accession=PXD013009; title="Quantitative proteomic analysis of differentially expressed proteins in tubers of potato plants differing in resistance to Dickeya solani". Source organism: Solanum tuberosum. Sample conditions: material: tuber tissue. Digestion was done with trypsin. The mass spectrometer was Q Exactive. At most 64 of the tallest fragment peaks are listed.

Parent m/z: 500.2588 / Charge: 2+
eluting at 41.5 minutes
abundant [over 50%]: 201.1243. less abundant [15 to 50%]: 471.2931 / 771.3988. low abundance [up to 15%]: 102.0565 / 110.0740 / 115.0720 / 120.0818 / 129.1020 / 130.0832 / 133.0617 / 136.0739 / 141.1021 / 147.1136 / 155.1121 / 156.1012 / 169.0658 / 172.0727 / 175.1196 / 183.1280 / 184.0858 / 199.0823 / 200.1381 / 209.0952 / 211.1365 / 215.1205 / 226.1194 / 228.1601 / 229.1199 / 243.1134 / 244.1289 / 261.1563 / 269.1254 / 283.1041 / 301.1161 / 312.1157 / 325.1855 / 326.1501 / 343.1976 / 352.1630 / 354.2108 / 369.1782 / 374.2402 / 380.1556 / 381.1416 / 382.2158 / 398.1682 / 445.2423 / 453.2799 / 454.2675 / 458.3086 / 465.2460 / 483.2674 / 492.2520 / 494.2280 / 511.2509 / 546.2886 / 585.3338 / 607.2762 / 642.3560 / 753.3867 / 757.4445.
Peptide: DIEGNPLNK (99%)
Elemental formula: C42H70N12O16 | Theoretical neutral mass: 998.5033 Da | Error: -0.2 ppm
Fragment annotation:
m/z 102.0565: immonium E
m/z 129.1020: y_1-H2O+
m/z 147.1136: y_1+
m/z 172.0727: internal-GN
m/z 201.1243: a_2+
m/z 229.1199: b_2+
m/z 244.1289: y_2-NH3+
m/z 261.1563: y_2+
m/z 269.1254: internal-GNP
m/z 283.1041: internal-EGN-H2O
m/z 301.1161: internal-EGN
m/z 325.1855: internal-NPL
m/z 374.2402: y_3+
m/z 398.1682: internal-EGNP
m/z 453.2799: y_4-H2O+
m/z 454.2675: y_4-NH3+
m/z 471.2931: y_4+
m/z 585.3338: y_5+
m/z 642.3560: y_6+
m/z 753.3867: y_7-H2O+
m/z 771.3988: y_7+